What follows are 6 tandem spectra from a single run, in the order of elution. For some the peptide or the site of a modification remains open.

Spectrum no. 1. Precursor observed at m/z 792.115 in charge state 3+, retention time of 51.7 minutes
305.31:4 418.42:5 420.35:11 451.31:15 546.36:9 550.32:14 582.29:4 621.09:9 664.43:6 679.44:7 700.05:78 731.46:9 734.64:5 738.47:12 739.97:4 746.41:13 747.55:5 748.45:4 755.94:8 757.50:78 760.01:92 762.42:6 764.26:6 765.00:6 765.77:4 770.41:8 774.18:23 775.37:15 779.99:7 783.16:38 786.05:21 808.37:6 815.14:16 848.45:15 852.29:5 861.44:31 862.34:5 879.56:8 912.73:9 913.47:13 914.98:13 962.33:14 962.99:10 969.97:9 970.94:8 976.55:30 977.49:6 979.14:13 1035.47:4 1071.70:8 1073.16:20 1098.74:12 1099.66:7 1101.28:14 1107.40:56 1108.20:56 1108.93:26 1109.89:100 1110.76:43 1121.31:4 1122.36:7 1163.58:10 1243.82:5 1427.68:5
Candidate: (tmtpro)-LQAEN(deam)DASK(tmtpro)EEVK(tmtpro) [near certain]
Bond coverage: 12 of 12
Neutral mass: 2373.323 Da
Order not shown by the fragments: none
Interpreted peaks:
305.31 4 ?
418.42 5 b1
420.35 11 ?
451.31 15 y1
546.36 9 b2
550.32 14 y2
582.29 4 ?
621.09 9 y5 2+
664.43 6 y6 2+
679.44 7 y3
700.05 78 y7 2+
731.46 9 ?
734.64 5 ?
738.47 12 ?
739.97 4 ?
746.41 13 b4
747.55 5 b4 isotope
748.45 4 ?
755.94 8 ?
757.50 78 y8 2+
760.01 92 ?
762.42 6 ?
764.26 6 ?
765.00 6 ?
765.77 4 ?
770.41 8 ?
774.18 23 ?
775.37 15 ?
779.99 7 ?
783.16 38 ?
786.05 21 precursor-H2O 3+
808.37 6 y4
815.14 16 y9 2+
848.45 15 b10 2+
852.29 5 ?
861.44 31 b5
862.34 5 b5 isotope
879.56 8 y10 2+
912.73 9 ?
913.47 13 b11 2+
914.98 13 y11 2+
962.33 14 b12 2+
962.99 10 ?
969.97 9 y12-H2O 2+
970.94 8 ?
976.55 30 b6
977.49 6 b6 isotope
979.14 13 y12 2+
1035.47 4 ?
1071.70 8 ?
1073.16 20 ?
1098.74 12 ?
1099.66 7 ?
1101.28 14 ?
1107.40 56 ?
1108.20 56 ?
1108.93 26 ?
1109.89 100 ?
1110.76 43 ?
1121.31 4 ?
1122.36 7 ?
1163.58 10 ?
1243.82 5 ?
1427.68 5 ?

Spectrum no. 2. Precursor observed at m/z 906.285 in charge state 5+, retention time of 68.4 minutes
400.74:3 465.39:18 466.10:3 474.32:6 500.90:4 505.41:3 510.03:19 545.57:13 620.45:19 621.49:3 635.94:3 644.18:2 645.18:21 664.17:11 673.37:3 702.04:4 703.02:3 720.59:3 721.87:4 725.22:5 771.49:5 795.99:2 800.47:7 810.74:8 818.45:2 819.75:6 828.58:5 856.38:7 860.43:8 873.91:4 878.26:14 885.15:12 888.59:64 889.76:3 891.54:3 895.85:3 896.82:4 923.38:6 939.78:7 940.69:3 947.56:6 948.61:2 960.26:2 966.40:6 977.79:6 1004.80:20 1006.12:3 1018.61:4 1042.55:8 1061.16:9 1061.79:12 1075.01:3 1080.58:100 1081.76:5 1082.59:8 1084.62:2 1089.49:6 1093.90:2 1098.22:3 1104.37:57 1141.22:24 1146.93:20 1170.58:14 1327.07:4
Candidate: (tmtpro)-TVDPTEAAQAGGLDEDGK(tmtpro)GPEQNPAEHK(tmtpro)PSVIVTR with an M+1 precursor [near certain]
Bond coverage: 12 of 34
Neutral mass: 4526.389 Da (M+1 peak)
Order not shown by the fragments: T1-V2, P4-T5, D14-D16, G17-K28, P29-R35
Interpreted peaks:
400.74 3 ?
465.39 18 ?
466.10 3 ?
474.32 6 ?
500.90 4 ?
505.41 3 b2
510.03 19 b7 2+
545.57 13 b8 2+
620.45 19 b3
621.49 3 b3 isotope
635.94 3 ?
644.18 2 ?
645.18 21 b10 2+
664.17 11 ?
673.37 3 ?
702.04 4 ?
703.02 3 ?
720.59 3 ?
721.87 4 ?
725.22 5 ?
771.49 5 y7
795.99 2 ?
800.47 7 b5-H2O
810.74 8 ?
818.45 2 b5
819.75 6 ?
828.58 5 ?
856.38 7 ?
860.43 8 ?
873.91 4 ?
878.26 14 ?
885.15 12 y19 3+
888.59 64 ?
889.76 3 ?
891.54 3 ?
895.85 3 ?
896.82 4 ?
923.38 6 ?
939.78 7 ?
940.69 3 ?
947.56 6 b6
948.61 2 b6 isotope
960.26 2 ?
966.40 6 ?
977.79 6 ?
1004.80 20 y22 3+
1006.12 3 ?
1018.61 4 b7
1042.55 8 y23 3+
1061.16 9 ?
1061.79 12 ?
1075.01 3 ?
1080.58 100 y25 3+
1081.76 5 ?
1082.59 8 ?
1084.62 2 ?
1089.49 6 b8
1093.90 2 ?
1098.22 3 ?
1104.37 57 y26 3+
1141.22 24 ?
1146.93 20 y27 3+
1170.58 14 y28 3+
1327.07 4 ?

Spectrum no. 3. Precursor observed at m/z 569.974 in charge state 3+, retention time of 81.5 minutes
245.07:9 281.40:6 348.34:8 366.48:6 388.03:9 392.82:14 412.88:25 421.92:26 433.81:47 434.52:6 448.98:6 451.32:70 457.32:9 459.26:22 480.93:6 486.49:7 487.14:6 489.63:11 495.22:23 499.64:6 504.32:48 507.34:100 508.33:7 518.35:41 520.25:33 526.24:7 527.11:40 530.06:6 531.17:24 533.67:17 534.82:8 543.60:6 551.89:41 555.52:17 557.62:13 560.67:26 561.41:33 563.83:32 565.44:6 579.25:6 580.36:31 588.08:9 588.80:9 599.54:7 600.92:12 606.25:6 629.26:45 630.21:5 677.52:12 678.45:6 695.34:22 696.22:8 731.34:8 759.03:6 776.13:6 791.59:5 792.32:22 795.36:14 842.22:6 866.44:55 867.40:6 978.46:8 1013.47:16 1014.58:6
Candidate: (tmtpro)-FEDVAFDEK(tmtpro) [near certain]
Bond coverage: 5 of 8
Neutral mass: 1706.900 Da
Termini: one end was not made by the enzyme
Order not shown by the fragments: F1-V4
Interpreted peaks:
245.07 9 ?
281.40 6 ?
348.34 8 y3 2+
366.48 6 ?
388.03 9 ?
392.82 14 ?
412.88 25 y4-H2O 2+
421.92 26 y4 2+
433.81 47 b5 2+
434.52 6 ?
448.98 6 ?
451.32 70 y1
457.32 9 y5 2+
459.26 22 ?
480.93 6 ?
486.49 7 ?
487.14 6 ?
489.63 11 ?
495.22 23 ?
499.64 6 ?
504.32 48 ?
507.34 100 ?
508.33 7 ?
518.35 41 ?
520.25 33 ?
526.24 7 ?
527.11 40 ?
530.06 6 ?
531.17 24 ?
533.67 17 ?
534.82 8 ?
543.60 6 ?
551.89 41 ?
555.52 17 ?
557.62 13 ?
560.67 26 ?
561.41 33 ?
563.83 32 ?
565.44 6 ?
579.25 6 ?
580.36 31 y2
588.08 9 ?
588.80 9 ?
599.54 7 ?
600.92 12 ?
606.25 6 ?
629.26 45 b8 2+ or y8 2+
630.21 5 ?
677.52 12 ?
678.45 6 ?
695.34 22 y3
696.22 8 y3 isotope
731.34 8 ?
759.03 6 ?
776.13 6 ?
791.59 5 ?
792.32 22 ?
795.36 14 b4
842.22 6 ?
866.44 55 b5
867.40 6 b5 isotope
978.46 8 ?
1013.47 16 b6
1014.58 6 b6 isotope

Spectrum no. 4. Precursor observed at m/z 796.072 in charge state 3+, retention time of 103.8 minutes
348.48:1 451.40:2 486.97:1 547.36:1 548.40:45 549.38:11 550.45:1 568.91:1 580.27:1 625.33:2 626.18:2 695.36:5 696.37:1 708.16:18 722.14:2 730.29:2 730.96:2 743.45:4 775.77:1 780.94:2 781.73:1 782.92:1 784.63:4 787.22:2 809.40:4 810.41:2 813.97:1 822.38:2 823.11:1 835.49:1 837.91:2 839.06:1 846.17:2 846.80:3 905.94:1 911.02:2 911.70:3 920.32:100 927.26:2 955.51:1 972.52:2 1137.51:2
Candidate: (tmtpro)-N(deam)C(cam)YPSPLNYYNFPK(tmtpro) [near certain]
Bond coverage: 7 of 13
Neutral mass: 2385.194 Da
Order not shown by the fragments: N1-Y3, P4-S5, P6-Y9
Interpreted peaks:
348.48 1 ?
451.40 2 y1
486.97 1 ?
547.36 1 ?
548.40 45 y2
549.38 11 y2 isotope
550.45 1 ?
568.91 1 ?
580.27 1 ?
625.33 2 ?
626.18 2 ?
695.36 5 y3
696.37 1 y3 isotope
708.16 18 b9 2+
722.14 2 ?
730.29 2 ?
730.96 2 ?
743.45 4 b3
775.77 1 ?
780.94 2 ?
781.73 1 ?
782.92 1 ?
784.63 4 ?
787.22 2 ?
809.40 4 y4
810.41 2 y4 isotope
813.97 1 ?
822.38 2 ?
823.11 1 ?
835.49 1 ?
837.91 2 ?
839.06 1 ?
846.17 2 ?
846.80 3 ?
905.94 1 ?
911.02 2 ?
911.70 3 ?
920.32 100 b12 2+
927.26 2 b5
955.51 1 ?
972.52 2 ?
1137.51 2 ?

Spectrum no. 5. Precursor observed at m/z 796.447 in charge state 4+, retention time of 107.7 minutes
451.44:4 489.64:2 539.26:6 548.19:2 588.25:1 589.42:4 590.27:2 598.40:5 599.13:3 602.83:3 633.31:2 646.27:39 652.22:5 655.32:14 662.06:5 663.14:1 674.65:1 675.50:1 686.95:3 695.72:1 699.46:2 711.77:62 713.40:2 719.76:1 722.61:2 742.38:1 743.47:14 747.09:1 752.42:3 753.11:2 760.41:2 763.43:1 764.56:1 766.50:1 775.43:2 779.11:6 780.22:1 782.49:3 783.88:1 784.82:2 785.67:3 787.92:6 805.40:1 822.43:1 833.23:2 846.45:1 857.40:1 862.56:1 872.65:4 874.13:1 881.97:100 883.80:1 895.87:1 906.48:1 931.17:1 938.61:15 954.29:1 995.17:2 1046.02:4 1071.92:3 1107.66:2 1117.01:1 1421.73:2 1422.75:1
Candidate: (tmtpro)-FTGGVQTVTLIPGDGIGPEISAAVM(ox)K(tmtpro) [likely]
Neutral mass: 3181.759 Da
Interpreted peaks:
451.44 4 y1
489.64 2 ?
539.26 6 ?
548.19 2 ?
588.25 1 ?
589.42 4 ?
590.27 2 ?
598.40 5 y2
599.13 3 ?
602.83 3 ?
633.31 2 ?
646.27 39 ?
652.22 5 ?
655.32 14 b10 2+
662.06 5 y10 2+
663.14 1 ?
674.65 1 ?
675.50 1 ?
686.95 3 ?
695.72 1 ?
699.46 2 ?
711.77 62 b11 2+
713.40 2 ?
719.76 1 ?
722.61 2 ?
742.38 1 ?
743.47 14 ?
747.09 1 ?
752.42 3 ?
753.11 2 ?
760.41 2 ?
763.43 1 ?
764.56 1 ?
766.50 1 ?
775.43 2 ?
779.11 6 ?
780.22 1 ?
782.49 3 ?
783.88 1 ?
784.82 2 ?
785.67 3 ?
787.92 6 ?
805.40 1 ?
822.43 1 ?
833.23 2 ?
846.45 1 ?
857.40 1 ?
862.56 1 ?
872.65 4 y15-H2O 2+
874.13 1 ?
881.97 100 y15 2+
883.80 1 ?
895.87 1 ?
906.48 1 ?
931.17 1 ?
938.61 15 ?
954.29 1 ?
995.17 2 ?
1046.02 4 ?
1071.92 3 ?
1107.66 2 ?
1117.01 1 ?
1421.73 2 ?
1422.75 1 ?

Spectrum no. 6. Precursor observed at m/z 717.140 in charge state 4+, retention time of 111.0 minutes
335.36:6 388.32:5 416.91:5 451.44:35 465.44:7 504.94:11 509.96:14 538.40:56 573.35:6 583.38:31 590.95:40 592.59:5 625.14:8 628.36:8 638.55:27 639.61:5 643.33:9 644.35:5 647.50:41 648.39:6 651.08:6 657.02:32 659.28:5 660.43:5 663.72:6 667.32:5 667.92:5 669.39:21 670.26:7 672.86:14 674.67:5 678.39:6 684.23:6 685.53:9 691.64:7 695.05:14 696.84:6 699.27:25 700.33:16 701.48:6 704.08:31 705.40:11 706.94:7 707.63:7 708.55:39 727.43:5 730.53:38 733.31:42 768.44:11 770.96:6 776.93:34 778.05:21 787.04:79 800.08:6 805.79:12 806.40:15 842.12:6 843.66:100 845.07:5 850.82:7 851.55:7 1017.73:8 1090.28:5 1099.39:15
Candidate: (tmtpro)-AVANETGAFFFLIN(deam)GPEIMSK(tmtpro) [very likely]
Bond coverage: 10 of 20
Neutral mass: 2864.531 Da
Order not shown by the fragments: A1-N4, E5-A8, N14-G15, P16-I18
Interpreted peaks:
335.36 6 y3 2+
388.32 5 ?
416.91 5 ?
451.44 35 y1
465.44 7 ?
504.94 11 y6 2+
509.96 14 b8 2+
538.40 56 y2
573.35 6 ?
583.38 31 ?
590.95 40 y8 2+
592.59 5 ?
625.14 8 ?
628.36 8 ?
638.55 27 ?
639.61 5 ?
643.33 9 b4-NH3
644.35 5 ?
647.50 41 y9 2+
648.39 6 ?
651.08 6 ?
657.02 32 b10 2+
659.28 5 ?
660.43 5 b4
663.72 6 ?
667.32 5 ?
667.92 5 ?
669.39 21 y3
670.26 7 y3 isotope
672.86 14 ?
674.67 5 ?
678.39 6 ?
684.23 6 ?
685.53 9 ?
691.64 7 ?
695.05 14 y10-H2O 2+
696.84 6 ?
699.27 25 ?
700.33 16 ?
701.48 6 ?
704.08 31 y10 2+
705.40 11 ?
706.94 7 ?
707.63 7 ?
708.55 39 ?
727.43 5 ?
730.53 38 b11 2+
733.31 42 ?
768.44 11 y11-H2O 2+
770.96 6 ?
776.93 34 ?
778.05 21 ?
787.04 79 b12 2+
800.08 6 ?
805.79 12 ?
806.40 15 ?
842.12 6 ?
843.66 100 b13 2+
845.07 5 ?
850.82 7 ?
851.55 7 ?
1017.73 8 ?
1090.28 5 ?
1099.39 15 b18 2+

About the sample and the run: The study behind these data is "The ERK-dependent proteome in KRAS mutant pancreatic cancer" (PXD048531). Sample organism: Homo sapiens. Urea lysis, reduction/alkylation, LysC/trypsin digestion, TMTpro 16-plex labelling, high-pH RP fractionation (24 proteome fractions; Fe-NTA then TiO2 phosphoenrichment), nanoLC C18 120 min on Orbitrap Fusion Lumos, SPS-MS3 for proteome, HCD MS2 for phosphoproteome. Experimental condition: material: cultured cells; health: pancreatic ductal adenocarcinoma (KRAS mutant); extract: total peptides (global proteome); multiplexed conditions: SCH772984 1 uM vs vehicle (DMSO), 1 h and 24 h; fraction: 15. Protease used: trypsin. Instrument: Orbitrap Fusion Lumos; fragmentation: CID. Expect fragment mass errors of up to 0.5 m/z.